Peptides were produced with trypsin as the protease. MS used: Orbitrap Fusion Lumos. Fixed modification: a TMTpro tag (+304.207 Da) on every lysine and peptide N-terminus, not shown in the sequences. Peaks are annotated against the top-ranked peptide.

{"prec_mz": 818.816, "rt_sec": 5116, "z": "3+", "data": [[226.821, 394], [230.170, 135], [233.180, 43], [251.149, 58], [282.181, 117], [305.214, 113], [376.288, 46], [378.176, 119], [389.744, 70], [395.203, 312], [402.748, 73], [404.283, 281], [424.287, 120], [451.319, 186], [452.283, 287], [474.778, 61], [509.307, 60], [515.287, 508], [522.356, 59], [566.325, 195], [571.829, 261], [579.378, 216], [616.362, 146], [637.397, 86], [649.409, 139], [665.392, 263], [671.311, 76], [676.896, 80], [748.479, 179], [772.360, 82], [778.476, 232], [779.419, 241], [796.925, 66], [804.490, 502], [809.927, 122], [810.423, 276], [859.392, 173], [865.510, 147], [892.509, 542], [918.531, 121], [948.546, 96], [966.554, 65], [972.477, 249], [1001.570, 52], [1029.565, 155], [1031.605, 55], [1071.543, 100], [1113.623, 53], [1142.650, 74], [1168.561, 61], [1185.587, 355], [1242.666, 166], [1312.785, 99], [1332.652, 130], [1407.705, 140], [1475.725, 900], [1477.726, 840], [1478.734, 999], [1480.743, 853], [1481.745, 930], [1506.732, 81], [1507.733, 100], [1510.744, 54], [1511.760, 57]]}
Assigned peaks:
451.32,y1+ +K
522.36,y2+ +A
579.38,y3+ +G
804.49,y5+ +PQ
402.75,y5++
918.53,y6+ +N
1312.79,y10+
404.28,b1+ +V
616.36,b3+ +PD
779.42,b4+ +Y
892.51,b5+ +I
1029.57,b6+ +H
515.29,b6++
1142.65,b7+ +L
571.83,b7++
676.90,b9++ +PL
376.29,a1+
1001.57,a6+
282.18,internal PLA
509.31,internal PLALN
305.21,cleaved tag
Best match: VPDYIHLPLALNPQGAK (almost certain, 99%)
Modified residues: only the fixed ones; Molecular formula: C102[13C]14H186N24[15N]4O29; Calculated monoisotopic mass: 2453.4292 Da; Share of listed intensity explained: 28%; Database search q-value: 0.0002
Likely co-fragmented peptide: FNVLSTFEYGR [z=2] - y3+ 395.20, b2+ 566.33, b3+ 665.39, y5+ 671.31, y6+ 772.36, b4+ 778.48, y7+ 859.39, b5+ 865.51, b6+ 966.55, y8+ 972.48, y9+ 1071.54, b7+ 1113.62, y10+ 1185.59, b8+ 1242.67